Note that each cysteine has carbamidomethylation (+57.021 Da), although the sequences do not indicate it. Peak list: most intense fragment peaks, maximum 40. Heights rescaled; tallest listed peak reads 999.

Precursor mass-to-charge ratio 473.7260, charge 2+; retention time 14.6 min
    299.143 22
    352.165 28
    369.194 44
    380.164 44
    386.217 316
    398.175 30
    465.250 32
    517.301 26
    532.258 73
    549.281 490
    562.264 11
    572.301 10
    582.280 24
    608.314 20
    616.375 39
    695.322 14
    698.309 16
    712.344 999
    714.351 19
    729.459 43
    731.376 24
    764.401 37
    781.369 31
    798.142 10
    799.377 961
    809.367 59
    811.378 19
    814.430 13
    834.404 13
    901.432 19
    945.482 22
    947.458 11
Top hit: FSYYPNR
How sure: 99%
Modifications: none
Monoisotopic mass: 945.4345 Da
Precursor error: +3.1 ppm
Bond coverage: 4 of 6
Observed mass: 945.437 Da
Residues the ladder does not order: P5-R7
Annotated peaks: y3-NH3 = 369.194 | b3-H2O = 380.164 | y3 = 386.217 | b3 = 398.175 | y4-NH3 = 532.258 | y4 = 549.281 | y5-NH3 = 695.322 | y5 = 712.344 | y6-H2O = 781.369 | y6 = 799.377

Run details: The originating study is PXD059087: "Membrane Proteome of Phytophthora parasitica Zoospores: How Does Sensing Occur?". Sample species: Phytophthora nicotianae. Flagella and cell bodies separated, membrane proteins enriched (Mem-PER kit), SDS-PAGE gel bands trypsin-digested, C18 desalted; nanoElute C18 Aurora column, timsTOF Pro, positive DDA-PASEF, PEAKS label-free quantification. Conditions of this sample: material: zoospore flagella membrane fraction; time: zoospore stage; medium: V8 liquid medium, then 2% water agar for 7 days, zoospores released in water; extract: membrane-enriched (Mem-PER), SDS-PAGE gel band in-gel tryptic digest. Proteolytic enzyme: trypsin. The instrument was timsTOF Pro.